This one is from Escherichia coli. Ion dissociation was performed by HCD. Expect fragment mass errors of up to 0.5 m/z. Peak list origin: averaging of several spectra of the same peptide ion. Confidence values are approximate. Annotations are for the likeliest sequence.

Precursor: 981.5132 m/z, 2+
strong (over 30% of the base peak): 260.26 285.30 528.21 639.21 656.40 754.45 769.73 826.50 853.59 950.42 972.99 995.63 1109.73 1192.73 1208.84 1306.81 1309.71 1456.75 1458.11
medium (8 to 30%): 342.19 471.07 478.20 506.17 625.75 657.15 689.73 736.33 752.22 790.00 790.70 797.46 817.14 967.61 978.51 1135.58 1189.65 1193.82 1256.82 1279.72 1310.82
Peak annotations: 285.30: y2-H2O, 478.20: a5, 506.17: b5, 528.21: y5, 656.40: y6, 736.33: b7-H2O, 754.45: b7, 769.73: y7, 797.46: y14++, 817.14: y15-H2O++, 853.59: b8, 967.61: b9, 972.99: precursor-H2O++, 978.51: y9-NH3, 995.63: y9, 1109.73: y10, 1208.84: y11, 1306.81: b12, 1309.71: y12, 1310.82: y12 M+1, 1456.75: y13
Possible sequences:
- TPLGHFTVNPEIQPGAQR [very high, 99%]
Calculated mass: 1961.0119 Da
Bond coverage: 9 of 17
Source protein: High-affinity zinc uptake system protein ZnuA (znuA, P39172)
Residues: 220-237
Protein's organism: Escherichia coli
Stretches of unproven order: T1-G4, P10-E11, P14-R18